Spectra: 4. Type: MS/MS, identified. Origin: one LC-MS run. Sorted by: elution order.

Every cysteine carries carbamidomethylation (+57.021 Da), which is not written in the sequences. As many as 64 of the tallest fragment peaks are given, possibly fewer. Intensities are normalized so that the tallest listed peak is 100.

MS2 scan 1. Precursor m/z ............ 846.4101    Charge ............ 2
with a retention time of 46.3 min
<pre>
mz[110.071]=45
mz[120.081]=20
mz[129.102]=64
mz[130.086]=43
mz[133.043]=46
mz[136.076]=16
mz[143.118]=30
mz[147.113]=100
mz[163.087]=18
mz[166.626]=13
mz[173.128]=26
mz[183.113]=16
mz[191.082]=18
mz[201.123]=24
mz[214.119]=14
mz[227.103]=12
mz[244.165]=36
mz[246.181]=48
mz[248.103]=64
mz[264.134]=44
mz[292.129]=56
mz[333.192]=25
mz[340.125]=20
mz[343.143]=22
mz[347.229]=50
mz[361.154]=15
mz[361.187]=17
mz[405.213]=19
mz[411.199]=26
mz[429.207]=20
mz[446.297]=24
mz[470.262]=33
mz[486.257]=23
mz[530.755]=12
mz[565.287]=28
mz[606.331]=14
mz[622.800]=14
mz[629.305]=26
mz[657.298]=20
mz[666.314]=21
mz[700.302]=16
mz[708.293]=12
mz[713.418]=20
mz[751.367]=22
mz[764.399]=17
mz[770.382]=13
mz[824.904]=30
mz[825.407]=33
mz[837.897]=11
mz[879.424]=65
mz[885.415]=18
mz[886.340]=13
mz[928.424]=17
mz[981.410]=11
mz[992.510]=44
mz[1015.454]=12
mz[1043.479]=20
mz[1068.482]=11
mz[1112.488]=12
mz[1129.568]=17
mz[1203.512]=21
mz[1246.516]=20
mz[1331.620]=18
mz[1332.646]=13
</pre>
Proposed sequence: [Carbamyl]-FGISDHIDSACVTVK (prob. 99%)
Calculated monoisotopic mass: 1690.7985 Da; Matched intensity: 63%; Taxon: Homo sapiens
Peak annotations:
110.071 → imm H
120.081 → imm F
129.102 → y_1-H2O
130.086 → y_1-NH3
133.043 → imm C(cam)
147.113 → y_1
163.087 → a_1
173.128 → IS-CO internal
183.113 → IS-H2O internal
191.082 → b_1
201.123 → IS internal
246.181 → y_2
248.103 → b_2
333.192 → a_3
340.125 → SDH internal
343.143 → CVT-H2O internal
347.229 → y_3
361.154 → CVT internal
361.187 → b_3
446.297 → y_4
565.287 → y_10++
606.331 → y_5
622.800 → y_11++
666.314 → y_12++
700.302 → b_6
751.367 → y_14++
764.399 → y_7
837.897 → precursor-NH3++
879.424 → y_8
928.424 → b_8
992.510 → y_9
1015.454 → b_9
1068.482 → b_10-H2O
1129.568 → y_10
1246.516 → b_11
1331.620 → y_12

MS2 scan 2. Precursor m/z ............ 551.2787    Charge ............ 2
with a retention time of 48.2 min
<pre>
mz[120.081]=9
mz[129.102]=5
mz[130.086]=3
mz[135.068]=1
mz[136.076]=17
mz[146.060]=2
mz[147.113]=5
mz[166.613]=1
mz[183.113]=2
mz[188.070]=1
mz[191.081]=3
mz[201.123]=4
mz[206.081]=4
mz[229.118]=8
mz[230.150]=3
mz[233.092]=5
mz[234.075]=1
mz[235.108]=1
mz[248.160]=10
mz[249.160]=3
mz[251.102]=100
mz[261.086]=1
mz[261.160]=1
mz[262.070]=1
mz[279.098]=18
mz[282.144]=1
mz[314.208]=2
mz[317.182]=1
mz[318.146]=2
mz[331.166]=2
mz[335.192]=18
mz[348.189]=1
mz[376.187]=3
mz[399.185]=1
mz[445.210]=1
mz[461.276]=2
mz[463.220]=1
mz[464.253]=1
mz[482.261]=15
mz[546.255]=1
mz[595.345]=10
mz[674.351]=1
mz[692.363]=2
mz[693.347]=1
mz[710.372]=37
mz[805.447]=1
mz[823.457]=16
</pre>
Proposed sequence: DYIN[Deamidated]LFSTK (prob. 99%)
Calculated monoisotopic mass: 1100.5390 Da; Matched intensity: 89%; Taxon: Homo sapiens
Peak annotations:
120.081 → imm F
129.102 → y_1-H2O
130.086 → y_1-NH3
136.076 → imm Y
147.113 → y_1
201.123 → IN[Deamidated]-CO internal
229.118 → IN[Deamidated] internal
230.150 → y_2-H2O
235.108 → FS internal
248.160 → y_2
251.102 → a_2
261.086 → b_2-H2O
261.160 → LF internal
279.098 → b_2
317.182 → y_3-H2O
335.192 → y_3
348.189 → LFS internal
376.187 → N[Deamidated]LF internal
463.220 → N[Deamidated]LFS internal
464.253 → y_4-H2O
482.261 → y_4
595.345 → y_5
692.363 → y_6-H2O
693.347 → y_6-NH3
710.372 → y_6
805.447 → y_7-H2O
823.457 → y_7

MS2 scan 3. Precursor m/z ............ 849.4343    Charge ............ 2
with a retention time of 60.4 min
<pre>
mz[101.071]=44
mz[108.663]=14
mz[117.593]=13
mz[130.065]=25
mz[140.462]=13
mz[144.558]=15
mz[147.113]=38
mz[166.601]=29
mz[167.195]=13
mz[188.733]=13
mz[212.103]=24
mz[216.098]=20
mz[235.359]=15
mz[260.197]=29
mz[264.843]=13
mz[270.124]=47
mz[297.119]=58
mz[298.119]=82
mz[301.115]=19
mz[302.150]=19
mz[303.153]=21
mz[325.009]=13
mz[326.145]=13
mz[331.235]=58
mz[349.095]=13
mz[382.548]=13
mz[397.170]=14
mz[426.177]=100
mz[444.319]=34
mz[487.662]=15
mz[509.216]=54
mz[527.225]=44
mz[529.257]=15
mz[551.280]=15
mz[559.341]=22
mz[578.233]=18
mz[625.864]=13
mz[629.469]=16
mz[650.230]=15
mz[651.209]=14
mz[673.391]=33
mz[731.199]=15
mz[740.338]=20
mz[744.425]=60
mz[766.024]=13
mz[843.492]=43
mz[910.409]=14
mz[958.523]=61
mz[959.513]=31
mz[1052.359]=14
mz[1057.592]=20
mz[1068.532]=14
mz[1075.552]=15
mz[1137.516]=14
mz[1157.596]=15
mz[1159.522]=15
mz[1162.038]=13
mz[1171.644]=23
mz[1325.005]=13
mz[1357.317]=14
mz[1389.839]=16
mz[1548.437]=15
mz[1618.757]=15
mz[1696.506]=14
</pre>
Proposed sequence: [Gln->pyro-Glu]-QWQTNVDVANDLALK (prob. 99%)
Calculated monoisotopic mass: 1696.8420 Da; Matched intensity: 54%; Taxon: Homo sapiens
Peak annotations:
101.071 → imm Q
147.113 → y_1
216.098 → TN internal
260.197 → y_2
270.124 → a_2
298.119 → b_2
301.115 → AND internal
331.235 → y_3
426.177 → b_3
444.319 → y_4
509.216 → b_4-H2O
527.225 → b_4
559.341 → y_5
673.391 → y_6
740.338 → b_6
744.425 → y_7
843.492 → y_8
958.523 → y_9
1057.592 → y_10
1171.644 → y_11

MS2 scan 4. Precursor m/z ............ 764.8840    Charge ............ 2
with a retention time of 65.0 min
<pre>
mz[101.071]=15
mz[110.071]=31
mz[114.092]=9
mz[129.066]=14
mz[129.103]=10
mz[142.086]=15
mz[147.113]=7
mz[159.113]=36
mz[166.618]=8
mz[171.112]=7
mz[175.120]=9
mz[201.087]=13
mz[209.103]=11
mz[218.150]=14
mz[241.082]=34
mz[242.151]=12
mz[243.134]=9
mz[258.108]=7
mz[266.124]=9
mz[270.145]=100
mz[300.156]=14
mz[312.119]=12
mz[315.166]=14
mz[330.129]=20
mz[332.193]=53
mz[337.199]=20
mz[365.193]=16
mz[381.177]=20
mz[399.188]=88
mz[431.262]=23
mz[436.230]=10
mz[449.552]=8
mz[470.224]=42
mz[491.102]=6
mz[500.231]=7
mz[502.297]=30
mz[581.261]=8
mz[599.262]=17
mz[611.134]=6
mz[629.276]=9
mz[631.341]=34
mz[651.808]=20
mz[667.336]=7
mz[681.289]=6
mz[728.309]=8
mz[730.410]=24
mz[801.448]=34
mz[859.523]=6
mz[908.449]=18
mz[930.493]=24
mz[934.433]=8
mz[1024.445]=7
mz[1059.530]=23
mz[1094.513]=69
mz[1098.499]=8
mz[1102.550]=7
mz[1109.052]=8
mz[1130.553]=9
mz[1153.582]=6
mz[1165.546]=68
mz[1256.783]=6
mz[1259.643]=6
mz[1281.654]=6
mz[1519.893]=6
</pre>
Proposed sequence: [Acetyl]-LQDAEEAVEAVNAK (prob. 99%)
Calculated monoisotopic mass: 1527.7417 Da; Matched intensity: 45%; Taxon: Homo sapiens
Peak annotations:
101.071 → imm Q
129.103 → y_1-H2O
147.113 → y_1
218.150 → y_2
300.156 → EAV internal
312.119 → AEE-H2O internal
315.166 → y_3-NH3
330.129 → AEE internal
332.193 → y_3
381.177 → b_3-H2O
399.188 → b_3
431.262 → y_4
470.224 → b_4
502.297 → y_5
581.261 → b_5-H2O
599.262 → b_5
631.341 → y_6
728.309 → b_6
730.410 → y_7
801.448 → y_8
930.493 → y_9
1059.530 → y_10
1098.499 → b_10

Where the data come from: The biological source of the sample is Homo sapiens. Recorded for this sample: clinical group: histologically normal; time: adult; material: heart; extract: basic reversed-phase peptide fractionation; method: basic reversed-phase fractionation, LTQ Orbitrap Velos; fraction: 09. The sample was digested using trypsin. Fragmented using HCD.